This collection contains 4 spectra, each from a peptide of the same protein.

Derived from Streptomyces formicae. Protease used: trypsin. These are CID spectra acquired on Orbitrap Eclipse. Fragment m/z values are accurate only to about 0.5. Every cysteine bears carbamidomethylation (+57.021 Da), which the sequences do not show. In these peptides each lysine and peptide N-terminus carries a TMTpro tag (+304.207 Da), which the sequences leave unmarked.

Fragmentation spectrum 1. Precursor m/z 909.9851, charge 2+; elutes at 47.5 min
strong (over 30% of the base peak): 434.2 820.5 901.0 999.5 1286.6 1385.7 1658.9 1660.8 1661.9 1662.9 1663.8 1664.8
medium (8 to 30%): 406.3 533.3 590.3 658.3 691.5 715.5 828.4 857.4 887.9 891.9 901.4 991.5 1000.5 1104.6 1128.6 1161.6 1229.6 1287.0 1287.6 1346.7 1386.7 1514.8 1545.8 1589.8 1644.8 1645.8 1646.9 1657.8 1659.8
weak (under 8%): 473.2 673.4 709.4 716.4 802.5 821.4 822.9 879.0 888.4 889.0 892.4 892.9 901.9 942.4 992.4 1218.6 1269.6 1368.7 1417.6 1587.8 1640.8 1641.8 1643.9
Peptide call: EVGTEGNLGGQAQVR
Est. probability: 99%
Ion assignments:
  406.3 a1
  434.2 b1
  473.2 y4
  533.3 b2
  590.3 b3
  658.3 y6
  673.4 b4-H2O
  691.5 b4
  715.5 y7
  716.4 y7 isotope
  802.5 b5-H2O
  820.5 b5
  821.4 b5 isotope
  828.4 y8
  901.0 prec-H2O++
  942.4 y9
  991.5 b7
  992.4 b7 isotope
  999.5 y10
  1000.5 y10 isotope
  1104.6 b8
  1128.6 y11
  1161.6 b9
  1218.6 b10
  1229.6 y12
  1269.6 y13-NH3
  1286.6 y13
  1346.7 b11
  1368.7 y14-NH3
  1385.7 y14
  1386.7 y14 isotope
  1417.6 b12
  1545.8 b13
  1644.8 b14
  1645.8 b14 isotope

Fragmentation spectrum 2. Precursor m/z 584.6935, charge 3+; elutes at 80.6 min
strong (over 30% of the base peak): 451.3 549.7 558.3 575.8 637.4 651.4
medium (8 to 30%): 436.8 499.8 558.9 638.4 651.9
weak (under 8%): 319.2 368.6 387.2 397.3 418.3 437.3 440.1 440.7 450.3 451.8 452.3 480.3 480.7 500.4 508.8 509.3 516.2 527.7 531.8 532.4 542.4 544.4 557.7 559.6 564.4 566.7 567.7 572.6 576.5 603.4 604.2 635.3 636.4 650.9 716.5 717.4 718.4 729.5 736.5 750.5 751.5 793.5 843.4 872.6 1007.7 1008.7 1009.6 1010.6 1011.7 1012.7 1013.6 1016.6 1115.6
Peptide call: AQVLGVSGVWK
Est. probability: 99%
Ion assignments:
  387.2 b5++
  436.8 b6++
  440.7 y5++
  451.3 y1
  480.3 b7++
  499.8 b8-H2O++
  508.8 b8++
  549.7 b9-H2O++
  558.3 b9++
  575.8 y8++
  637.4 y2
  638.4 y2 isotope
  651.4 b10++
  716.5 b4
  736.5 y3
  793.5 y4
  872.6 b6
  1016.6 b8

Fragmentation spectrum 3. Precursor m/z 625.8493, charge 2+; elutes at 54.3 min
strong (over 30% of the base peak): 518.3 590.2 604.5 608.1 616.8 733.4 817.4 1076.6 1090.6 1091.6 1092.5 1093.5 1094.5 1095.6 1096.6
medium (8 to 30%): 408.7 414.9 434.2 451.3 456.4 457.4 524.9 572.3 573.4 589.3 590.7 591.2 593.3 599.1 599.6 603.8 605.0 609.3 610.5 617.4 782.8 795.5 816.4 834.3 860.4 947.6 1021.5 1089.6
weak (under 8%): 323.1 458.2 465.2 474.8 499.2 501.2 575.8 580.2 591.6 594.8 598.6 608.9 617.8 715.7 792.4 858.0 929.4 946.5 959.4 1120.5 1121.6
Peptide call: EGIETLER
Est. probability: 99%
Ion assignments:
  434.2 b1
  518.3 y4
  604.5 b3
  616.8 prec-H2O++
  733.4 b4
  816.4 b5-H2O
  817.4 y7
  834.3 b5
  947.6 b6
  1076.6 b7

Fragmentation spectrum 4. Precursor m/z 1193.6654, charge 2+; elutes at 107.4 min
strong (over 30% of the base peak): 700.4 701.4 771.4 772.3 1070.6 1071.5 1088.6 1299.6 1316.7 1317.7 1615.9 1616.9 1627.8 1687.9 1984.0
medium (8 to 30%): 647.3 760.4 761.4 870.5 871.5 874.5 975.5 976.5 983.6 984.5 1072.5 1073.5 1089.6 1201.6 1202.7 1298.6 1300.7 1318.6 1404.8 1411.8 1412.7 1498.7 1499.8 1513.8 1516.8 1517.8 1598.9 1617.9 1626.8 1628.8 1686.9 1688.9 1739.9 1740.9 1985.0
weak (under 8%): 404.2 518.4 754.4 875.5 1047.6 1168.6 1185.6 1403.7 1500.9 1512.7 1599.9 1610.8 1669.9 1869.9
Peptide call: VNEINTLLDSLVAPAANATR
Est. probability: 99%
Ion assignments:
  404.2 b1
  518.4 b2
  647.3 b3
  700.4 y7
  701.4 y7 isotope
  754.4 y8-NH3
  760.4 b4
  761.4 b4 isotope
  771.4 y8
  772.3 y8 isotope
  870.5 y9
  874.5 b5
  875.5 b5 isotope
  975.5 b6
  983.6 y10
  984.5 y10 isotope
  1070.6 y11
  1088.6 b7
  1089.6 b7 isotope
  1168.6 y12-NH3
  1185.6 y12
  1201.6 b8
  1298.6 y13 or b9-H2O
  1299.6 b9-NH3
  1300.7 b9-NH3 isotope
  1316.7 b9
  1403.7 b10
  1411.8 y14
  1498.7 b11-H2O
  1499.8 b11-NH3
  1500.9 b11-NH3 isotope
  1512.7 y15
  1516.8 b11
  1598.9 b12-NH3
  1599.9 b12-NH3 isotope
  1615.9 b12
  1626.8 y16
  1669.9 b13-NH3
  1686.9 b13
  1739.9 y17

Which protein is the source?
Circadian input-output histidine kinase CikA (KY5_2675, A0A291Q895).

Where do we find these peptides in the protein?
VNEINTLLDSLVAPAANATR (134-153), EVGTEGNLGGQAQVR (483-497), AQVLGVSGVWK (586-596), EGIETLER (1306-1313).

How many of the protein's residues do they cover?
54 of the 1427 residues, or 4%.